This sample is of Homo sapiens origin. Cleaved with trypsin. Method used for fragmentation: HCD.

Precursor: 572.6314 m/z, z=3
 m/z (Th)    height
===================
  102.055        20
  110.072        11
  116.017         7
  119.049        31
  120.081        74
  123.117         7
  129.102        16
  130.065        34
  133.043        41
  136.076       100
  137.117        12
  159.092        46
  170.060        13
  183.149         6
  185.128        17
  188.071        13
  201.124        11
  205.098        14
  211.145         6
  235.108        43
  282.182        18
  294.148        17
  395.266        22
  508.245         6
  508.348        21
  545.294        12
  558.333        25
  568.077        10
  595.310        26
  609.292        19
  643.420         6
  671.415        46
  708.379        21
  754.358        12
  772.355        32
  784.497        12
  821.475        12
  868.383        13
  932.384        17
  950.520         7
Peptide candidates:
* IPAILYLC[Carbamidomethyl]YTDVM[Oxidation]K 99%
Explained intensity: 47%; Bonds covered: 10 of 13; From protein: Proteasome assembly chaperone 1 (PSMG1, O95456); Protein positions: 228-241; Protein's organism: Homo sapiens; Precursor neutral mass: 1714.872 Da; Residues the ladder does not order: I1-P2, D11-V12, M13-K14
Fragment annotation:
129.10,y1-H2O
133.04,Imm-C(cam)
136.08,Imm-Y
183.15,a2
211.15,b2
282.18,b3
294.15,y2
395.27,b4
508.25,y4
508.35,b5
545.29,y5-CH4SO
609.29,y5
643.42,a6
671.42,b6
772.36,y6
784.50,b7
868.38,y7-CH4SO
932.38,y7